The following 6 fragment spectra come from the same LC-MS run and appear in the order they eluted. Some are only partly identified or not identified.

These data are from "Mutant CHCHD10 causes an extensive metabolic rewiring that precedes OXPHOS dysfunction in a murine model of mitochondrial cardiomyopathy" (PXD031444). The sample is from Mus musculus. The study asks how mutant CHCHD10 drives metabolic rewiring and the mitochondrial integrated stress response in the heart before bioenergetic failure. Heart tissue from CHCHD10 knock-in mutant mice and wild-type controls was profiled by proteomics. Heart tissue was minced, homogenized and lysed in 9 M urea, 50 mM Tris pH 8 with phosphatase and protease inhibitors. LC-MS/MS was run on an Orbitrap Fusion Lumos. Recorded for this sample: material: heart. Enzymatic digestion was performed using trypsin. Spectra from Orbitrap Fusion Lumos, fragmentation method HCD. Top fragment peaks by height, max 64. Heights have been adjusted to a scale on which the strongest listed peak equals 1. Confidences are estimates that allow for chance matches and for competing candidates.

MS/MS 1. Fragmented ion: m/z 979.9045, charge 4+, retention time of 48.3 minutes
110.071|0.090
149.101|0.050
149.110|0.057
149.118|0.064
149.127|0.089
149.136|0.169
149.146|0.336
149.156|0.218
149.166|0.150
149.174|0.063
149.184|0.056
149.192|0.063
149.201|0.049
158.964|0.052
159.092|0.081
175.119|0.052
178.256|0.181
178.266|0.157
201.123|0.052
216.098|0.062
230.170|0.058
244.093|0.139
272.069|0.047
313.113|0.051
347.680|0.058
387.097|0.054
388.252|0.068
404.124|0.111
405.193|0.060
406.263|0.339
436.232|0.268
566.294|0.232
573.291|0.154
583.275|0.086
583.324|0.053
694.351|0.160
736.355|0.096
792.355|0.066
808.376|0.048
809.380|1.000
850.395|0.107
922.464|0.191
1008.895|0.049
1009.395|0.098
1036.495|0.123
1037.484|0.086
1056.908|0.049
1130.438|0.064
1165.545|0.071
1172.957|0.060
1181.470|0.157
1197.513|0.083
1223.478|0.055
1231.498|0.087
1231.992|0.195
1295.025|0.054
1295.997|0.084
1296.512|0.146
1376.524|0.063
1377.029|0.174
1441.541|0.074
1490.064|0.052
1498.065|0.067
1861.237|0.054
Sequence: [TMTpro]-TC[Carbamidomethyl]QDINEC[Carbamidomethyl]ETTNEC[Carbamidomethyl]REDEMC[Carbamidomethyl]WNYHGGFR with an M+1 precursor (prob. 0.98)
Formula: C152[13C]7H236N46[15N]2O58S5
Bond coverage: 17 of 27
Protein: EGF-containing fibulin-like extracellular matrix protein 1 (Efemp1, Q8BPB5)
Assigned peaks:
110.07  imm H
159.09  imm W
175.12  y(1)
216.10  TN internal
244.09  QD internal
404.12  C[Carbamidomethyl]QD internal
406.26  b(1)
436.23  y(4)
566.29  b(2)
573.29  y(5)
694.35  b(3)
736.36  y(6)
792.36  b(4)-NH3
809.38  b(4)
850.40  y(7)
922.46  b(5)
1008.90  y(15)++
1009.40  y(15)++ isotope
1036.50  b(6)
1130.44  y(17)++
1165.55  b(7)
1231.50  y(19)++
1231.99  y(19)++ isotope
1295.03  b(18)++
1296.00  y(20)++

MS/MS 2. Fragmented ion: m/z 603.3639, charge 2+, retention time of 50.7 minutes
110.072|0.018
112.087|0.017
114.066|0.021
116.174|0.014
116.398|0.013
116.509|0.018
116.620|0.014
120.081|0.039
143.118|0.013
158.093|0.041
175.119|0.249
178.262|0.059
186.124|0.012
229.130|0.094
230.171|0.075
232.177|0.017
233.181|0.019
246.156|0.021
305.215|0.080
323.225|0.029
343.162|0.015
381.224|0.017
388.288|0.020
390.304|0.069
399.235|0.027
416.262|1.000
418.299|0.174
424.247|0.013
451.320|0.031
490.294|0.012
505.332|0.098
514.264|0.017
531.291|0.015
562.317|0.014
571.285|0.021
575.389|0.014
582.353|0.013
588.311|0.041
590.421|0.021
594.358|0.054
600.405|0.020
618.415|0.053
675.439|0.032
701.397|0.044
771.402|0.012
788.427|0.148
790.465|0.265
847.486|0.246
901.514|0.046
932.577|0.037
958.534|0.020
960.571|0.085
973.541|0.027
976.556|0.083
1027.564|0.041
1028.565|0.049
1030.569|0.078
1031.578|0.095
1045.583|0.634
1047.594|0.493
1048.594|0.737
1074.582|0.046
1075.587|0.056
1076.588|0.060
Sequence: [TMTpro]-LSIGDGIAR (prob. 0.99)
Formula: C46[13C]7H93N13[15N]2O16
Bond coverage: 8 of 8
Protein: ATP synthase F(1) complex subunit alpha, mitochondrial (Atp5f1a, Q03265)
Specificity: one end was not made by the enzyme
Assigned peaks:
112.09  imm R-NH3
158.09  y(1)-NH3
175.12  y(1)
229.13  y(2)-NH3
246.16  y(2)
305.22  whole tag
343.16  IGDG internal
390.30  a(1)
399.24  y(4)-NH3
416.26  y(4)
418.30  b(1)
505.33  b(2)
514.26  y(5)-NH3
531.29  y(5)
571.29  y(6)-NH3
588.31  y(6)
590.42  a(3)
594.36  p-H2O++
600.41  b(3)-H2O
618.42  b(3)
675.44  b(4)
701.40  y(7)
771.40  y(8)-NH3
788.43  y(8)
790.47  b(5)
847.49  b(6)
932.58  a(7)
960.57  b(7)

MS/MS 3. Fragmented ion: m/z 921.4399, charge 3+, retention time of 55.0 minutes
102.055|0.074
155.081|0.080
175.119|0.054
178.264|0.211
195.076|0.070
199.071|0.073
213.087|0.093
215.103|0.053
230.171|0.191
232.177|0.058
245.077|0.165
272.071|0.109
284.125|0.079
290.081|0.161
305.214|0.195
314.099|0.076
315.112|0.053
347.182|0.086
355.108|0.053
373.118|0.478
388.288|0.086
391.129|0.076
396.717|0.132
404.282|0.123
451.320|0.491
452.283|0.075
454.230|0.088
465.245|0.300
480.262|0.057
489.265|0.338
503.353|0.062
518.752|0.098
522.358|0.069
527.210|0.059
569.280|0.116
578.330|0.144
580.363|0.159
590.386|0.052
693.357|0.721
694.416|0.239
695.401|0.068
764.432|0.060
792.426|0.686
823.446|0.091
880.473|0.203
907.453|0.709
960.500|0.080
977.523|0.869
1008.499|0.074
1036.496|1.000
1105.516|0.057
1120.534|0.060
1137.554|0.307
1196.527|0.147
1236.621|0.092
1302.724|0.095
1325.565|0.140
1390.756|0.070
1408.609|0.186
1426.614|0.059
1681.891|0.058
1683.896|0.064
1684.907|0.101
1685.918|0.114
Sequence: [TMTpro]-C[Carbamidomethyl]LDVDEC[Carbamidomethyl]ETVVC[Carbamidomethyl]PGENEK[TMTpro] with an M+1 precursor (prob. 0.99)
Formula: C101[13C]14H187N25[15N]4O42S3
Bond coverage: 16 of 17
Protein: Protein disulfide isomerase Creld1 (Creld1, Q91XD7)
Assigned peaks:
102.06  imm E
155.08  PG internal
215.10  DV internal
245.08  DE internal
272.07  EC[Carbamidomethyl]-H2O internal
284.13  PGE internal
290.08  EC[Carbamidomethyl] internal
305.21  whole tag
315.11  C[Carbamidomethyl]PG internal
373.12  C[Carbamidomethyl]ET-H2O internal
391.13  C[Carbamidomethyl]ET internal
451.32  y(1)
465.25  b(1)
480.26  y(6)-H2O++
489.27  y(6)++
527.21  PGENE internal
569.28  y(7)++
578.33  b(2)
580.36  y(2)
693.36  b(3)
764.43  a(4)
792.43  b(4)
823.45  y(4)
880.47  y(5)
907.45  b(5)
960.50  y(6)-NH3
977.52  y(6)
1008.50  a(6)
1036.50  b(6)
1120.53  y(7)-NH3
1137.55  y(7)
1196.53  b(7)
1236.62  y(8)
1325.57  b(8)
1408.61  b(9)-H2O
1426.61  b(9)

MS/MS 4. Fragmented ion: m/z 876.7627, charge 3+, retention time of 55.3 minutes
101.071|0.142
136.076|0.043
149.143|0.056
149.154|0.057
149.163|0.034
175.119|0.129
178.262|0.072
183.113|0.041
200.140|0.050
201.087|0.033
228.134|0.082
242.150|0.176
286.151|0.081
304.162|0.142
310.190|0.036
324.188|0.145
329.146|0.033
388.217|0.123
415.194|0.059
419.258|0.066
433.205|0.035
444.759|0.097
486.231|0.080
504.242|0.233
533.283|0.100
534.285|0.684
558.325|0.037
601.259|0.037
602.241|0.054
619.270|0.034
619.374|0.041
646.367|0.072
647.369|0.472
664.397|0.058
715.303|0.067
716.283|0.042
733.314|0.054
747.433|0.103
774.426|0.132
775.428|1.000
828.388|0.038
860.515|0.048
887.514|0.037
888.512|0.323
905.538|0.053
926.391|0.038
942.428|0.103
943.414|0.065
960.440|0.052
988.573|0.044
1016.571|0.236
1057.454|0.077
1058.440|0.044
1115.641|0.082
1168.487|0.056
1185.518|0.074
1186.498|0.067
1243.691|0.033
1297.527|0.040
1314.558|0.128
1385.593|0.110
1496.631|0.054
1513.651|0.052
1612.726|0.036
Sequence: no peptide assigned

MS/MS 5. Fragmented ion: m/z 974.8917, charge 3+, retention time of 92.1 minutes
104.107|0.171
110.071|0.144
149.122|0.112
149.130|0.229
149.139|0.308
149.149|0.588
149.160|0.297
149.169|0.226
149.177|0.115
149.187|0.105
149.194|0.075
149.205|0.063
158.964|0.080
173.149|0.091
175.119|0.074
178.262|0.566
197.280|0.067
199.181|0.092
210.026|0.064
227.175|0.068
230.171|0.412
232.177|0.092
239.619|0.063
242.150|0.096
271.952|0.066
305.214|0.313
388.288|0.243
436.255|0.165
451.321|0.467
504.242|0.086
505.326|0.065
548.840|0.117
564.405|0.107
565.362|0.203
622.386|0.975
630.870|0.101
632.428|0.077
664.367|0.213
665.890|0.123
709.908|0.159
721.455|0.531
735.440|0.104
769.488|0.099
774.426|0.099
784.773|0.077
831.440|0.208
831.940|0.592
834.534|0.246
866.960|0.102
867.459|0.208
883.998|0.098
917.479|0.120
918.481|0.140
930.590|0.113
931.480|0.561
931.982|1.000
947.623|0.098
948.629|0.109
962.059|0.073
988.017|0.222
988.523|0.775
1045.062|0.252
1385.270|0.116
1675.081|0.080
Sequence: [TMTpro]-MIDK[TMTpro]YASEDAELLLVGNK[TMTpro] with an M+1 precursor (prob. 0.99)
Formula: C112[13C]21H220N24[15N]6O39S
Bond coverage: 13 of 17
Protein: Ras-related protein Rab-12 (Rab12, P35283)
Assigned peaks:
305.21  whole tag
436.26  b(1)
451.32  y(1)
548.84  b(4)++
565.36  y(2)
622.39  y(3)
664.37  b(3)
665.89  b(6)++
721.46  y(4)
831.44  b(9)++
831.94  b(9)++ isotope
834.53  y(5)
866.96  b(10)++
867.46  b(10)++ isotope
930.59  y(6)-NH3
931.48  b(11)++
931.98  b(11)++ isotope
947.62  y(6)
948.63  y(6) isotope
988.02  b(12)++
988.52  b(12)++ isotope

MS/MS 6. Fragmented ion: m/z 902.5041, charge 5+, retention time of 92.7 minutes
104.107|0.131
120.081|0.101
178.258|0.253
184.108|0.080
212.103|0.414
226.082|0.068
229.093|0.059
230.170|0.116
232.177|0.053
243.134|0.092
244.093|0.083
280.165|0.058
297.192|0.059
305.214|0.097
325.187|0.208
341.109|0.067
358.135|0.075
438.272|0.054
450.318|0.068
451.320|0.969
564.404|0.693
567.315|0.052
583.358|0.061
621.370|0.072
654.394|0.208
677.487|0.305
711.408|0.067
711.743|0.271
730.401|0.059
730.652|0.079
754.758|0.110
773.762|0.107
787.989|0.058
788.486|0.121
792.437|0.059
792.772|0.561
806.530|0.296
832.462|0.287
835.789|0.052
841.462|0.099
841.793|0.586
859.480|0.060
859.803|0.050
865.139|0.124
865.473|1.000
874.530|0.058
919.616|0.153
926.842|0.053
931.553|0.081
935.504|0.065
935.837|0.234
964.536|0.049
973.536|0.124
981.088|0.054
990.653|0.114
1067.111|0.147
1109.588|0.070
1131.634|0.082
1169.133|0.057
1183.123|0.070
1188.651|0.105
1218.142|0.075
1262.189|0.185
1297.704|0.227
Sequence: [TMTpro]-AK[TMTpro]YGK[TMTpro]DATNVGDEGGFAPNILENNEALELLK[TMTpro] with an M+1 precursor (prob. 0.98)
Formula: C176[13C]28H328N42[15N]8O62
Bond coverage: 18 of 30
Protein: Beta-enolase (Eno3, P21550)
Assigned peaks:
120.08  imm F
184.11  PN-CO internal
212.10  PN internal
226.08  EN-H2O internal
229.09  NN internal
243.13  LE internal
244.09  EN internal
305.21  whole tag
325.19  PNI internal
358.14  ENN internal
438.27  PNIL internal
451.32  y(1)
564.40  y(2)
567.32  PNILE internal
583.36  b(8)+++
621.37  b(9)+++
654.39  b(10)+++
677.49  y(3)
711.74  b(12)+++
730.40  y(10)-NH3++
754.76  b(13)+++
773.76  b(14)+++
788.49  b(6)++
792.77  b(15)+++
806.53  y(4)
841.79  b(16)+++
865.47  b(17)+++
874.53  b(8)++
919.62  y(5)
931.55  b(9)++
935.84  b(19)+++
973.54  b(20)+++
981.09  b(10)++
990.65  y(6)
1067.11  b(12)++
1131.63  b(13)++
1188.65  b(15)++
1262.19  b(16)++
1297.70  b(17)++